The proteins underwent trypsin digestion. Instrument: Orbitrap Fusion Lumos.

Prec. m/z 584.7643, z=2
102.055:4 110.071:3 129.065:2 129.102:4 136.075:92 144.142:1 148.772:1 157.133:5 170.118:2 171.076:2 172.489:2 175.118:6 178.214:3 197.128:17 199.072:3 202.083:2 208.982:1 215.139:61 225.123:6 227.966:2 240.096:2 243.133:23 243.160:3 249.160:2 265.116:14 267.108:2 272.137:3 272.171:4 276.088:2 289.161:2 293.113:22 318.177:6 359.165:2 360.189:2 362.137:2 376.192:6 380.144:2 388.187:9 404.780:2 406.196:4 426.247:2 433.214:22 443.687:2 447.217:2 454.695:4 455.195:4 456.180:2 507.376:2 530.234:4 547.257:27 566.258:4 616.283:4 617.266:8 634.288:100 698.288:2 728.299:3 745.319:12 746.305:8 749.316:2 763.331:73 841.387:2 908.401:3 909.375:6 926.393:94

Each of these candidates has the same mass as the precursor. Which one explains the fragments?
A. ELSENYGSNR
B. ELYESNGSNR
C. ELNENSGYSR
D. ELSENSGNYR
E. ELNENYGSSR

Best fit: B
In terms of matched b and y ions, the counts are 6 for A, 10 for B, 3 for C, 3 for D and 4 for E.

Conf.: 99%
Ion assignments: 102.055 (a1), 136.075 (immonium Y), 175.118 (y1), 202.083 (internal-SN), 215.139 (a2), 225.123 (b2-H2O), 243.133 (b2), 265.116 (internal-YE-CO), 272.137 (y2-NH3), 289.161 (y2), 293.113 (internal-YE), 359.165 (y3-NH3), 376.192 (y3), 380.144 (internal-YES), 388.187 (b3-H2O), 406.196 (b3), 433.214 (y4), 454.695 (y8-H2O 2+), 455.195 (y8-H2O 2+ 13C), 530.234 (y5-NH3), 547.257 (y5), 616.283 (y6-H2O), 617.266 (y6-NH3), 634.288 (y6), 745.319 (y7-H2O), 746.305 (y7-NH3), 763.331 (y7), 909.375 (y8-NH3), 926.393 (y8)